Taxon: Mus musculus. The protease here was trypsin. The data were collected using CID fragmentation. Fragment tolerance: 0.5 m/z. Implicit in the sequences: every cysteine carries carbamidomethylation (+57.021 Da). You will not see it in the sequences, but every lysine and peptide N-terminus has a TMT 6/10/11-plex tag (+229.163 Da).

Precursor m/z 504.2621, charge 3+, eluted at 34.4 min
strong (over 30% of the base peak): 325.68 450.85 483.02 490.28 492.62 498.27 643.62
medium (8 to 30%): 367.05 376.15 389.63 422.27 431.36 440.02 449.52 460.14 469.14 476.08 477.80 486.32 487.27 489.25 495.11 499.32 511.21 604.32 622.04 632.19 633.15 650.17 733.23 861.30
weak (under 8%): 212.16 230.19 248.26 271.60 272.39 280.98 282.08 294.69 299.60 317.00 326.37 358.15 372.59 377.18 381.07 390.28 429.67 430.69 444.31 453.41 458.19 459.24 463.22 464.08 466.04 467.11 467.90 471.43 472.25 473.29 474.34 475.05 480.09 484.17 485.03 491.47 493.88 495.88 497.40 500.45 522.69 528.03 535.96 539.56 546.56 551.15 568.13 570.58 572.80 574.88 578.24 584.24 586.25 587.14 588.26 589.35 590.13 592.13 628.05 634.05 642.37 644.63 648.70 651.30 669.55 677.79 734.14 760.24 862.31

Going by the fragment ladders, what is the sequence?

The precursor at m/z 504.2621 with charge 3+ has a neutral mass of 1509.764 Da.

y series, reading in from the C-terminus, initial value water plus a proton (19.018):
y1 376.15: +357.13 = K(+229.16)
y2 490.28: +114.13 = N
y3 650.17: +159.89 = C(+57.02)
Step from the final y ion to the whole peptide (MH+): 860.60 = a gap that this step does not resolve

The b ladder begins at 1.007 (a proton) and is read from the N-terminus:
b 632.19: +631.18 = a gap that this step does not resolve
b 733.23: +101.04 = T
b 861.30: +128.07 = Q
Taking water and the last b ion from MH+ leaves 631.46 = a gap that this step does not resolve

Putting the steps together: <gap 631.18>TQCNK. This is not a full sequence.

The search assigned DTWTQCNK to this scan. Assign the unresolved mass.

631.18 Da is (+229.16)-DTW, whose residues add up to 631.317.
Total: 1509.765 Da calculated, 1509.764 Da from the precursor.

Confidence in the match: very strong
Annotation:
- p-H2O+++, 498.27
- y2, 490.28
- y3++, 325.68
- b5-H2O++, 422.27
- y3, 650.17
- b6++, 511.21
- y1, 376.15
- y5++, 440.02
- b5++ or y5-H2O++, 431.36
- y4++, 389.63
- b5, 861.30
- b3, 632.19
- b4, 733.23
- b4++, 367.05
- y2 M+1, 491.47
- y3 M+1, 651.30
- y1 M+1, 377.18
- b4 M+1, 734.14